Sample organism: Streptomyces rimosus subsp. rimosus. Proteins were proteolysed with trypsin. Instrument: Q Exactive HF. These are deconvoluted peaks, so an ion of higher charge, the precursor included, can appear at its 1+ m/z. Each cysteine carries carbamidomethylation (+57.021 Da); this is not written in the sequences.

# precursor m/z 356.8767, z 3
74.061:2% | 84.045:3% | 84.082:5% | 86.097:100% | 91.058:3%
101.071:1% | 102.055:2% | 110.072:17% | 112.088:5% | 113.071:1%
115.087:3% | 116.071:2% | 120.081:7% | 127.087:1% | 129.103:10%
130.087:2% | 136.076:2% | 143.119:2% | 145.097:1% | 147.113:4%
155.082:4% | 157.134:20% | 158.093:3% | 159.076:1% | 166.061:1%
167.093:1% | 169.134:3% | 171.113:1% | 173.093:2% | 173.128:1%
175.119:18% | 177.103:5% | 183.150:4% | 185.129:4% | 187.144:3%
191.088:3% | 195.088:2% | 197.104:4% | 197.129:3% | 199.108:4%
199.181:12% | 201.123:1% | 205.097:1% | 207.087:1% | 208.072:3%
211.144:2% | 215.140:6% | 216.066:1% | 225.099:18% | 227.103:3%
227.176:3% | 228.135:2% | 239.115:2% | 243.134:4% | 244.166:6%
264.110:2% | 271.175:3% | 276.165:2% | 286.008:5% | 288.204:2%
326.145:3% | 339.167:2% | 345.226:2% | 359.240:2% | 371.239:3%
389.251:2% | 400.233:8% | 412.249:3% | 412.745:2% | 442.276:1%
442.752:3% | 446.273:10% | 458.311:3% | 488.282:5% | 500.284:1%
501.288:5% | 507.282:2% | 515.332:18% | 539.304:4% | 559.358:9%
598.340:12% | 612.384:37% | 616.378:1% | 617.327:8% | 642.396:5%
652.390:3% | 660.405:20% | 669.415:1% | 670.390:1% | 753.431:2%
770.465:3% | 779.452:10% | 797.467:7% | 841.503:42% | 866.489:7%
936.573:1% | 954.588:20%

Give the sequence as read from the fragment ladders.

Taking the precursor at m/z 356.8767 with its charge of 3+, we get a neutral mass of 1067.608 Da.

y series, read from the C-terminus, starting from water plus a proton (19.018):
y1 175.119: +156.101 = R
y2 288.204: +113.085 = L/I
y3 359.240: +71.036 = A
y4 446.273: +87.033 = S
y5 559.358: +113.085 = L/I
y6 660.405: +101.047 = T
y7 797.467: +137.062 = H
How far from the last y ion to MH+? 271.15 = a gap of unknown composition

These singly charged ions give only part of the sequence: [271.15 Da]HTLSALR. Mass does not tell L from I, so L stands for either.

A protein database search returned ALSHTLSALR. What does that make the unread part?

The gap of 271.15 is ALS, calculated 271.153.
Whole peptide: calculated 1067.609 Da, measured 1067.608.

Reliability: 0.99
Peak labels: imm(T) (74.061); imm(L/I) (86.097); imm(H) (110.072); imm(R-NH3) (112.088); a2 (157.134); y1-NH3 (158.093); int SA (159.076); int LS-CO (173.128); y1 (175.119); b2 (185.129); int TL-CO (187.144); int SH-CO (197.104); int TL-H2O (197.129); int LS (201.123); int SH-H2O (207.087); int TL (215.140); int SH (225.099); int HT (239.115); a3 (244.166); y2-NH3 (271.175); y2 (288.204); int SHT (326.145); y3 (359.240); y8++ (442.752); y4 (446.273); y5 (559.358); y6-H2O (642.396); y6 (660.405); y7-H2O (779.452); y7 (797.467); y8-H2O (866.489)